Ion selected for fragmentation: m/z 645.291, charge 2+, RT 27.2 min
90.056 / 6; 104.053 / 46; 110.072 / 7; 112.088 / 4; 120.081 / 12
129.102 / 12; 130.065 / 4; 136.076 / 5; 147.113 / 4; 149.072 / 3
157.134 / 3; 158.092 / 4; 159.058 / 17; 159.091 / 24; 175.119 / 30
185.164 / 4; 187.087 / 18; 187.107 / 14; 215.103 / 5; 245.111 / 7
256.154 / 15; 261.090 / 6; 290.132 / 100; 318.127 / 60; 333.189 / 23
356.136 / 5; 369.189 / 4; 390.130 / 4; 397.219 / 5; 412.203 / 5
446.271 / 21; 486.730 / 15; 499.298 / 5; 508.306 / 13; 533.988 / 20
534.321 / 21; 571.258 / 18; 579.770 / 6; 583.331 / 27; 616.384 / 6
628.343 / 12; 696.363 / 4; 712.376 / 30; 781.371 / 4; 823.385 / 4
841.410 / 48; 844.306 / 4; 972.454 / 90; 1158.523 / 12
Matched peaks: 175.119 is y1 +R | 333.189 is y3 +GT | 446.271 is y4 +I | 583.331 is y5 +H | 712.376 is y6 +E | 841.410 is y7 +E | 972.454 is y8 +M | 486.730 is y8^2 | 1158.523 is y9 +W | 579.770 is y9^2 | 318.127 is b2 +MW | 844.306 is b6 | 158.092 is y1-NH3 | 412.203 is y7-H2O^2 | 571.258 is y9-NH3^2 | 290.132 is a2 | 261.090 is int(ME) | 390.130 is int(MEE) | 104.053 is M immonium | 110.072 is H immonium | 112.088 is R-NH3 immonium | 159.091 is W immonium
Leading candidate: MWMEEHIGTR
Confidence: 99%
Next best: -
Modifications: none
Chemical formula: C55H84N16O16S2
Intensity explained: 72%
Cleavages seen: 8 of 9
Protein: Iron-sulfur cluster binding protein (MXAN_0286, Q1DFK7)
Residues: 621-630
Organism: Myxococcus xanthus
Measured neutral mass: 1288.567 Da

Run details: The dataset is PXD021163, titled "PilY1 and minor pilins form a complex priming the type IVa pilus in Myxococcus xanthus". The sample analysed here came from Myxococcus xanthus DK 1622. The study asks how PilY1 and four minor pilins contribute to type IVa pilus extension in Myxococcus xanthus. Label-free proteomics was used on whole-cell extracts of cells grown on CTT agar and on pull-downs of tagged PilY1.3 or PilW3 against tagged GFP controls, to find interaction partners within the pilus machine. Sample conditions: strain: DK1622 derivative. Proteolysis: trypsin. These spectra were measured on Q Exactive.